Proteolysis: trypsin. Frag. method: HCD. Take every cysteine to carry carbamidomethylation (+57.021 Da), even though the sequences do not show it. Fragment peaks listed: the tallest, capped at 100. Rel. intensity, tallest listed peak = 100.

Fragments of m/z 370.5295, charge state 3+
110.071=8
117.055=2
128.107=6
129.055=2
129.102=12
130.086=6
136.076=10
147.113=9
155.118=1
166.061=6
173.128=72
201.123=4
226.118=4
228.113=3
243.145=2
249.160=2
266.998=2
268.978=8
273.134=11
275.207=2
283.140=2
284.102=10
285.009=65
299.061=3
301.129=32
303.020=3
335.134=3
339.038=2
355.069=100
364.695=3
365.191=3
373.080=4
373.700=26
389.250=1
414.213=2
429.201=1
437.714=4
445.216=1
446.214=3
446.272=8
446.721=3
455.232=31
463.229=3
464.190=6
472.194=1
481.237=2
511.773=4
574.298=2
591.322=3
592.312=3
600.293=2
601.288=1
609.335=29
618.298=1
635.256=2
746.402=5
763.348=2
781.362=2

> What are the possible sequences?
SIYHYGNKK 99%

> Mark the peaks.
173.128: a2
301.129: int YH
455.232: y7(2+)
609.335: y5
373.700: y6(2+)
129.102: y1-18
273.134: int YH-28
136.076: Imm-Y
147.113: y1
446.272: y4
110.071: Imm-H
130.086: y1-17
464.190: int YHY
201.123: b2
511.773: y8(2+)
365.191: y6-17(2+)
592.312: y5-17
446.721: y7-17(2+)
463.229: int YGNK
335.134: int YGN
275.207: y2
414.213: int IYH
243.145: int NK
472.194: int HYGN
389.250: y3

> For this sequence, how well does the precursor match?
With a calculated m/z of 370.5295, the error comes to +0.1 ppm.

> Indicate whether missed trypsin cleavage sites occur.
1 (after K8).

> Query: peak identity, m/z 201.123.
The ion b2 gives the peak at m/z 201.123; it corresponds to the first 2 residues (SI), charge 1+.